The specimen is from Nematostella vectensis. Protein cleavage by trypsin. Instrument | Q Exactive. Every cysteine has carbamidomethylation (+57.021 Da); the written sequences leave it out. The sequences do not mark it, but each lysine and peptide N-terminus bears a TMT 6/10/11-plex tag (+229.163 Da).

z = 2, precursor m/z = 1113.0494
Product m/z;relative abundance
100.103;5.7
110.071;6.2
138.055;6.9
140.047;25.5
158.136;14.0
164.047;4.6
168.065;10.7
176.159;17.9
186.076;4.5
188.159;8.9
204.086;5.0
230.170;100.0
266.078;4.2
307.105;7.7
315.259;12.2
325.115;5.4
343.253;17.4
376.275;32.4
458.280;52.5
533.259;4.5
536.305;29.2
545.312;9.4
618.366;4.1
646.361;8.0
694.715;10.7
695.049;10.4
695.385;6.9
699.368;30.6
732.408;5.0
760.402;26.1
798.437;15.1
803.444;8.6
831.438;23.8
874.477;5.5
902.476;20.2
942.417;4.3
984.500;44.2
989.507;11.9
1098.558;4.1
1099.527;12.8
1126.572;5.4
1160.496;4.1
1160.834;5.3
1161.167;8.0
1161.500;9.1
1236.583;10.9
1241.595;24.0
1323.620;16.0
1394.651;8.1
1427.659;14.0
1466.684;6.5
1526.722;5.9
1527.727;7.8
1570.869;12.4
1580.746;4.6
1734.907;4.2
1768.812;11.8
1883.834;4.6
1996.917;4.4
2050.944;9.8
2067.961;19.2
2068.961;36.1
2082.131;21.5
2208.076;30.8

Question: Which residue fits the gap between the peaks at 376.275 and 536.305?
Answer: The gap is 160.030, which matches cysteine (C) with carbamidomethylation, residue mass 160.031.

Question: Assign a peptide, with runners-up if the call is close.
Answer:
1) LDSTNAASHDGEVYCK | very high, 99%

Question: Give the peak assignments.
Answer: 230.170: tag ion, 458.280: b2, 984.500: y6, 376.275: y1, 699.368: y3, 536.305: y2, 760.402: b5, 1241.595: b10, 831.438: b6, 902.476: b7, 343.253: b1, 1323.620: y9, 798.437: y4, 1427.659: b12, 1099.527: y7, 315.259: a1, 989.507: b8, 1236.583: y8, 545.312: b3, 803.444: a6, 1394.651: y10, 646.361: b4, 1527.727: b13 13C, 110.071: imm H, 1526.722: b13, 874.477: a7, 1126.572: b9, 732.408: a5, 618.366: a4

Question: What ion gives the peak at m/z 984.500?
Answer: The peak at m/z 984.500 belongs to y6, i.e. the last 6 residues (GEVYCK), charge 1+.

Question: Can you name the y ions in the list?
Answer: y1, y2, y3, y4, y6, y7, y8, y9 and y10.